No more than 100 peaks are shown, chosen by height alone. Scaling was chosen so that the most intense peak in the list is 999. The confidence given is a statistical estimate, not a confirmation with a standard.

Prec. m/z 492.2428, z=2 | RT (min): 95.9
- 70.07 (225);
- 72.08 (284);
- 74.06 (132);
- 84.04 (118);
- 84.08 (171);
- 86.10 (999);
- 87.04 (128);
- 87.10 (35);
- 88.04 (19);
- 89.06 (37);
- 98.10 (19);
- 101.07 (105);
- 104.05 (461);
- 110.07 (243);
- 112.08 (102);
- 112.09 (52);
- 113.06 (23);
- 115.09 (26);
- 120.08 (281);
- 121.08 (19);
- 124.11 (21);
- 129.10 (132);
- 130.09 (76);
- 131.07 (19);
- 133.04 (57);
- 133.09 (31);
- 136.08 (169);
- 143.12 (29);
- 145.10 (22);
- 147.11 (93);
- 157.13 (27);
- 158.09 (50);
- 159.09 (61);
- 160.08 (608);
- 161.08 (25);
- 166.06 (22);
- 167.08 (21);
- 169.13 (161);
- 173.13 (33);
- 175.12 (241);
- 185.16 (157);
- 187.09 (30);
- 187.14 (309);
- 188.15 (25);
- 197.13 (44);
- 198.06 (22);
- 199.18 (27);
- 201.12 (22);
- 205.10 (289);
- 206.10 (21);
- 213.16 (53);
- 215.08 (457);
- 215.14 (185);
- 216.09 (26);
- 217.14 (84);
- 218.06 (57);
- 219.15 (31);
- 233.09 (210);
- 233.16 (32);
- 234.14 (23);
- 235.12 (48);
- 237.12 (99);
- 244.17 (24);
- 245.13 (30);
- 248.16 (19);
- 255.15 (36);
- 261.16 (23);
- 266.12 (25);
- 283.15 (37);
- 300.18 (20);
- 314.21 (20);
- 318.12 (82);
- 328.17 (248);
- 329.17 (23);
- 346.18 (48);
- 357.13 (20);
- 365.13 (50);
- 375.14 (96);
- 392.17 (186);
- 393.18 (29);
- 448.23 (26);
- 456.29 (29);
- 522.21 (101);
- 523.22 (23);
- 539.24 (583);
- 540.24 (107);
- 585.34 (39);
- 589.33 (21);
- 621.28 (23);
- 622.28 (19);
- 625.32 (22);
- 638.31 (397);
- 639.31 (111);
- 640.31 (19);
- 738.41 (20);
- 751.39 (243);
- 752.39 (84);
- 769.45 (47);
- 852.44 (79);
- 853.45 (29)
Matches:
1. MTLVFGC(cam)R (99%)
PTMs: carbamidomethylation on C7
Molecular formula: C42H70N12O11S2
Theoretical neutral mass: 982.4728 Da
Intensity explained: 66%
Cleavages seen: 6 of 7
Observed mass: 982.471 Da
Order taken from the database: G6-C7
Assignments:
| m/z | ion |
|---|---|
| 72.08 | immonium V |
| 74.06 | immonium T |
| 86.10 | immonium L/I |
| 87.10 | immonium L/I 13C |
| 104.05 | immonium M |
| 112.09 | immonium R-17 |
| 120.08 | immonium F |
| 121.08 | immonium F 13C |
| 133.04 | immonium C(cam) |
| 158.09 | y1-17 |
| 175.12 | y1 |
| 185.16 | LV-28 internal |
| 187.14 | TL-28 internal |
| 188.15 | TL-28 internal 13C |
| 197.13 | TL-18 internal |
| 205.10 | a2 |
| 206.10 | a2 13C |
| 213.16 | LV internal |
| 215.08 | b2-18 |
| 215.14 | TL internal |
| 216.09 | b2-18 13C |
| 218.06 | GC(cam) internal |
| 233.09 | b2 |
| 314.21 | TLV internal |
| 318.12 | y2-17 |
| 328.17 | b3-18 |
| 329.17 | b3-18 13C |
| 346.18 | b3 |
| 365.13 | FGC(cam) internal |
| 375.14 | y3-17 |
| 392.17 | y3 |
| 393.18 | y3 13C |
| 522.21 | y4-17 |
| 523.22 | y4-17 13C |
| 539.24 | y4 |
| 540.24 | y4 13C |
| 621.28 | y5-17 |
| 638.31 | y5 |
| 639.31 | y5 13C |
| 640.31 | y5 13C2 |
| 751.39 | y6 |
| 752.39 | y6 13C |
| 852.44 | y7 |
| 853.45 | y7 13C |

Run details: The sample analysed here came from Homo sapiens. The sample: material: colon mucosa biopsy (sigmoid); clinical group: ulcerative colitis (non-inflamed tissue); method: nanoLC C18, Q Exactive Plus, positive DDA, label-free. Protein digestion was performed with trypsin. Precursor fragmentation: HCD.